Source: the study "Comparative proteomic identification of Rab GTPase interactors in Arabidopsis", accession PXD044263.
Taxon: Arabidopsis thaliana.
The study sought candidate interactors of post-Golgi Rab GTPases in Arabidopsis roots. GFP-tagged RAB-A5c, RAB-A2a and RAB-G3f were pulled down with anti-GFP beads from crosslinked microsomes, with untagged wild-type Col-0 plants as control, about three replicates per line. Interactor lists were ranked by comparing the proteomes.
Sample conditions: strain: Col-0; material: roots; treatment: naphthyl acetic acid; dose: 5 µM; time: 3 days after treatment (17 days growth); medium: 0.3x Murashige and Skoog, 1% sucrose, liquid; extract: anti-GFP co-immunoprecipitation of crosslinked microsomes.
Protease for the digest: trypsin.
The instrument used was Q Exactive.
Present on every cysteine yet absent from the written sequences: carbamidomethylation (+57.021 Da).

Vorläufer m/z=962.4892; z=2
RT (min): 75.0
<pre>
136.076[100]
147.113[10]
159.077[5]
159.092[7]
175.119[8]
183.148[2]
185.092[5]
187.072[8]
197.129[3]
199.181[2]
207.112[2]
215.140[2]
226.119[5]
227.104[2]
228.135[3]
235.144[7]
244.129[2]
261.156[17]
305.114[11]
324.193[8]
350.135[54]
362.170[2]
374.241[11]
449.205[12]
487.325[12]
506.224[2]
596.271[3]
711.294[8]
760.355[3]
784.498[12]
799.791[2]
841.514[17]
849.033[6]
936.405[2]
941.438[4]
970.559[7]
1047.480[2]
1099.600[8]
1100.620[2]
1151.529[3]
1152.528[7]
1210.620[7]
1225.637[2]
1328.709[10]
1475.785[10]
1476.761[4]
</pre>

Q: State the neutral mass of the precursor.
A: 1922.964 Da [(m/z − 1.00728) × 2].

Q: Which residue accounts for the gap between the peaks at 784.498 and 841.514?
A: Spacing 57.016 -> glycine (G), residue mass 57.021.

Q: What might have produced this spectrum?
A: DAYVFTQEEGPSLLLNK
Est. probability: 99%

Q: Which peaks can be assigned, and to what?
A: 136.08 is imm(Y), 147.11 is y1, 159.08 is a2, 185.09 is int(PS), 187.07 is b2, 228.14 is int(LN), 244.13 is y2-NH3, 261.16 is y2, 350.14 is b3, 374.24 is y3, 449.21 is b4, 487.33 is y4, 506.22 is int(FTQE), 596.27 is b5, 784.50 is y7, 841.51 is y8, 936.41 is b8-H2O, 970.56 is y9, 1099.60 is y10, 1210.62 is y11-NH3, 1328.71 is y12, 1475.79 is y13

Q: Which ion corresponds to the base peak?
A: What appears at m/z 136.076 is imm(Y), namely the immonium ion of tyrosine.

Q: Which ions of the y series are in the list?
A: y1, y2, y3, y4, y7, y8, y9, y10, y12 and y13.